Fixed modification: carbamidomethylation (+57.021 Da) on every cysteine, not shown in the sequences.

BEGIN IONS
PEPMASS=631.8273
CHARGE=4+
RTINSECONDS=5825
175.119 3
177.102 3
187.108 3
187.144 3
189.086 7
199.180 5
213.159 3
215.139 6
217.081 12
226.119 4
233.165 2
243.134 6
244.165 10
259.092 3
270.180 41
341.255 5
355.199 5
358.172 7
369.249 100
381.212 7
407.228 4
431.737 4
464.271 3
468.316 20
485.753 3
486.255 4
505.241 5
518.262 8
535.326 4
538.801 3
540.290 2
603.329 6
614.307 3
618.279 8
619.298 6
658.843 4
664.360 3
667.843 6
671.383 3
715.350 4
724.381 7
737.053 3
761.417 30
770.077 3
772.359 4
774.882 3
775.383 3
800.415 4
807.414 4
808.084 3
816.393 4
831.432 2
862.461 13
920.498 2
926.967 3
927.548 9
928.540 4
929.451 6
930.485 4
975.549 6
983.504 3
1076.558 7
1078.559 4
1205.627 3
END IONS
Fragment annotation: y2+ = 244.165 | y3+ = 407.228 | y4+ = 535.326 | y5+ = 664.360 | y6+ = 761.417 | y6++ = 381.212 | y7+ = 862.461 | y7++ = 431.737 | y8+ = 975.549 | y9++ = 538.801 | y10+ = 1205.627 | y10++ = 603.329 | y11++ = 667.843 | y12++ = 724.381 | y15++ = 926.967 | y16++ = 983.504 | y20+++ = 808.084 | b2+ = 217.081 | b6+ = 671.383 | b7+ = 800.415 | b8+ = 929.451 | b13++ = 774.882 | y11-H2O++ = 658.843 | b12-H2O++ = 715.350 | a2+ = 189.086 | int. PEK = 355.199 | int. PEKY = 518.262 | b13++ M+1 = 775.383
Best candidate: TDVNKIEEFLEETLTPEKYPK as its M+1 isotope 0.90
Mods: none
Elemental formula: C114H179N25O39
Bond coverage: 17 of 20
Source protein: Chloride intracellular channel protein 5 (CLIC5, Q9NZA1)
Protein positions: 242-262
Species: Homo sapiens
Neutral mass: 2523.280 Da (M+1 peak)

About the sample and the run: The sample material stems from Homo sapiens. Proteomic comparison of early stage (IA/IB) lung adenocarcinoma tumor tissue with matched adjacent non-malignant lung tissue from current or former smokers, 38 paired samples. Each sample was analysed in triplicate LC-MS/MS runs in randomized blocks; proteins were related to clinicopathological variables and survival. The sample: material: lung tissue; clinical group: adjacent non-malignant lung tissue; method: nanoLC-MS/MS, Q Exactive Plus, data-dependent, label-free. The proteins underwent trypsin digestion. The data were collected using HCD fragmentation.